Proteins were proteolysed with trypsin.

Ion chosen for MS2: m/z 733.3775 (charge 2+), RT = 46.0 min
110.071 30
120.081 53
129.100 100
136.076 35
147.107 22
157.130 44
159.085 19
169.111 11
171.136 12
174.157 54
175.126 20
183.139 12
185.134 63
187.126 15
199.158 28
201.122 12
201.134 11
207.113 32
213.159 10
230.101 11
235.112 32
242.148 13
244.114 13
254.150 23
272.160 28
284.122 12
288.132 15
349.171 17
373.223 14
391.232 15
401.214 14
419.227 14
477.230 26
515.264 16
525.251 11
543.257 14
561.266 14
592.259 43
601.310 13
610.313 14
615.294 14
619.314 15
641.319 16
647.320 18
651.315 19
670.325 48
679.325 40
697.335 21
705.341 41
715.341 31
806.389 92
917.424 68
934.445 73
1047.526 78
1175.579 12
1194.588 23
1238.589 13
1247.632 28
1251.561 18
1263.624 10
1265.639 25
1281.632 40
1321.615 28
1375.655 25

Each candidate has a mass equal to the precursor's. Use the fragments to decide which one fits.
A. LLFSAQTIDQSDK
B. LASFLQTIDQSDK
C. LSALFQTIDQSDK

B; LASFLQTIDQSDK.

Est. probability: 99%
Peak identities: 806.389 [y(7)+], 1047.526 [y(9)+], 934.445 [y(8)+], 917.424 [y(8)-NH3+], 120.081 [F immonium], 592.259 [y(5)+], 705.341 [y(6)+], 1281.632 [y(11)+], 272.160 [b(3)+], 477.230 [y(4)+], 1194.588 [y(10)+], 254.150 [b(3)-H2O+], 349.171 [y(3)+], 515.264 [y(9)-H2O++], 641.319 [y(11)++], 391.232 [a(4)+], 401.214 [b(4)-H2O+], 419.227 [b(4)+], 1263.624 [y(11)-H2O+]